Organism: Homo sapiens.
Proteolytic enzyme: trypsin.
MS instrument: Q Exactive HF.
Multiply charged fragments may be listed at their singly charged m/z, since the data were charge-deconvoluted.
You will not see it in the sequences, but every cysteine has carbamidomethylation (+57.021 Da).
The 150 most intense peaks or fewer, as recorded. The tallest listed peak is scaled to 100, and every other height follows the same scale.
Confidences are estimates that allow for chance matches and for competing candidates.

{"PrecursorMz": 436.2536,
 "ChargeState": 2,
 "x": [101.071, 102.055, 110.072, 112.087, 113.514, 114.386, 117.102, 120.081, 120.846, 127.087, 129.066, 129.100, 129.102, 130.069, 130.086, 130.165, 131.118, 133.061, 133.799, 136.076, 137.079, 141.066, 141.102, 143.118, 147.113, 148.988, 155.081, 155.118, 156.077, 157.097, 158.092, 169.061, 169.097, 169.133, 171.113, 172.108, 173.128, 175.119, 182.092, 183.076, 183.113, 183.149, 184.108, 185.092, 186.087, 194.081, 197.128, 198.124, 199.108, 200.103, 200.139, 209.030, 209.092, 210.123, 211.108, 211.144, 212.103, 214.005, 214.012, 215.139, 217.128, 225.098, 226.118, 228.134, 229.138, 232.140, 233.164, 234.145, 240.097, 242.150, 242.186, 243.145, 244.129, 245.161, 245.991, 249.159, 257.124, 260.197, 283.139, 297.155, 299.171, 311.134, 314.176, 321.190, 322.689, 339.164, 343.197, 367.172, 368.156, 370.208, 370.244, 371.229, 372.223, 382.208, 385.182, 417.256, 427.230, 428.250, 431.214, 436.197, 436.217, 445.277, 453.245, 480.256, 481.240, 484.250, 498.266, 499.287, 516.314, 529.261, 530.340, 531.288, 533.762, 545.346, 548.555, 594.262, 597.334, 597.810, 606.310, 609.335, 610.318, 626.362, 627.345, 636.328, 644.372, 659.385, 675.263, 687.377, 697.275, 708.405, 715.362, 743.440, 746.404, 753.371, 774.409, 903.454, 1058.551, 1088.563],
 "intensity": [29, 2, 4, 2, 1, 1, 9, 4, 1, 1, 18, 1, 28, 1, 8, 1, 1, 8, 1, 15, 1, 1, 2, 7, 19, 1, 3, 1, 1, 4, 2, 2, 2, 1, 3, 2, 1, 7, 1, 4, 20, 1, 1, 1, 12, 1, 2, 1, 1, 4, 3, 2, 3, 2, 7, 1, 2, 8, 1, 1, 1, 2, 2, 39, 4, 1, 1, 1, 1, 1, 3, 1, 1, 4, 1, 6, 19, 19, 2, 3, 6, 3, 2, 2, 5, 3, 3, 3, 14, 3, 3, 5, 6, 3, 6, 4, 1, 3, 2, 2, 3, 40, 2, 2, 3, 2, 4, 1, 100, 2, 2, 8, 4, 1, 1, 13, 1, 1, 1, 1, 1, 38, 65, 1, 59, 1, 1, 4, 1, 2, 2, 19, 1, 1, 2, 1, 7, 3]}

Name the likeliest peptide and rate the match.
GAVQAGQLK - 99%

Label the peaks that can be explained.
[(101.071, "a2"), (129.066, "b2"), (129.102, "y1-H2O"), (130.069, "b2 isotope"), (130.086, "y1-NH3"), (143.118, "internal-AV-CO"), (147.113, "y1"), (158.092, "internal-GQ-CO"), (171.113, "internal-AV"), (172.108, "internal-QA-CO"), (186.087, "internal-GQ"), (200.103, "internal-QA"), (200.139, "a3"), (210.123, "b3-H2O"), (228.134, "b3"), (229.138, "b3 isotope"), (242.150, "internal-QL"), (242.186, "y2-H2O"), (257.124, "internal-QAG"), (260.197, "y2"), (299.171, "internal-AVQ"), (314.176, "y6-NH3 2+"), (322.689, "y6 2+"), (339.164, "b4-NH3"), (370.208, "internal-AVQA"), (370.244, "y3-H2O"), (371.229, "y3-NH3"), (372.223, "y7 2+"), (385.182, "internal-QAGQ"), (427.230, "b5"), (428.250, "y4-NH3"), (445.277, "y4"), (484.250, "b6"), (499.287, "y5-NH3"), (516.314, "y5"), (627.345, "y6-NH3"), (644.372, "y6"), (743.440, "y7")]